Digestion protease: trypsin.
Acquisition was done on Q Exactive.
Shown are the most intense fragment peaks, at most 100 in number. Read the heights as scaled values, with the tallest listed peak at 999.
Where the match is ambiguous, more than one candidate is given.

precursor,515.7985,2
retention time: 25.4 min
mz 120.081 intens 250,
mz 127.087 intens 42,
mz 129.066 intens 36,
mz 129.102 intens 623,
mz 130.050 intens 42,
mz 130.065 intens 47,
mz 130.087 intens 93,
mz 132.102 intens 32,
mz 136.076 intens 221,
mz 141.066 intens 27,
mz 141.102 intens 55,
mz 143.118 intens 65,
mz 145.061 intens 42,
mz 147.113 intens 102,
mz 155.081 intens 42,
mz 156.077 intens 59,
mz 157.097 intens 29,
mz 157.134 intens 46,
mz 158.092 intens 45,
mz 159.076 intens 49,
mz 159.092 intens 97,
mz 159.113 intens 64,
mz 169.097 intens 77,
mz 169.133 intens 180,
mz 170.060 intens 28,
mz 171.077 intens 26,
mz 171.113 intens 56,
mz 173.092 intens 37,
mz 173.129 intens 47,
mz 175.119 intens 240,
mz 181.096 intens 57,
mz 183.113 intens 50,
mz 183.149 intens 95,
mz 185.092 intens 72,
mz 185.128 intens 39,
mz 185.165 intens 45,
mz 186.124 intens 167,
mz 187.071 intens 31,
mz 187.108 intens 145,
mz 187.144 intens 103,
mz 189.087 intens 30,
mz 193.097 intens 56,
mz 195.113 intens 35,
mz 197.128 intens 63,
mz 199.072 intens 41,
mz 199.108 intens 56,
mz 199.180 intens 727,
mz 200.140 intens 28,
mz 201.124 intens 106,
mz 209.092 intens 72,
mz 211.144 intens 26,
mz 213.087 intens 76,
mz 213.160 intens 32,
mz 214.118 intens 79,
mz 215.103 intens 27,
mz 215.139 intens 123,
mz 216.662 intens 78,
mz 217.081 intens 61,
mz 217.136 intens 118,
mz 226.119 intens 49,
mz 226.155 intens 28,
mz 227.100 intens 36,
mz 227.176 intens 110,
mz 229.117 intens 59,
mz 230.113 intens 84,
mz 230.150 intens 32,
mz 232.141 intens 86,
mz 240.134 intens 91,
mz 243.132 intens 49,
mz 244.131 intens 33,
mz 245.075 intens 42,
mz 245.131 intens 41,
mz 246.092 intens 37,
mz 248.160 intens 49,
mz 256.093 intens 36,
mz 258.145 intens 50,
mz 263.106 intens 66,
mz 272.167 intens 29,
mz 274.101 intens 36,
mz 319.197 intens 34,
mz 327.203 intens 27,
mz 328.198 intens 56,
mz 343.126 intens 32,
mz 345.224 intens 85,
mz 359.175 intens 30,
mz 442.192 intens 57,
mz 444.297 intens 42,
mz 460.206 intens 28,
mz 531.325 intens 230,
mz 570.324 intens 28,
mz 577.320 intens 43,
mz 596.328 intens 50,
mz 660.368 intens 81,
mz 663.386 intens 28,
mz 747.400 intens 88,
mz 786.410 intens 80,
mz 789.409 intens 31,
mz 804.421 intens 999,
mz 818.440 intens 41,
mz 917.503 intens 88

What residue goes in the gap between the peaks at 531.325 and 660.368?
The interval measures 129.043 and matches glutamate (E), residue mass 129.043.

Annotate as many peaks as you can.
y1 175.119, y2 232.141, y3 345.224, y4 444.297, y5 531.325, y6 660.368, y7 747.400, y8 804.421, y9 917.503, b2 227.176, y1-NH3 158.092, y3-NH3 328.198, y8-H2O 786.410, a2 199.180, IGS-H2O internal 240.134, GSE-H2O internal 256.093, IGS internal 258.145, GSE internal 274.101

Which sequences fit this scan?
LIGSESVIGR
Est. probability: 99%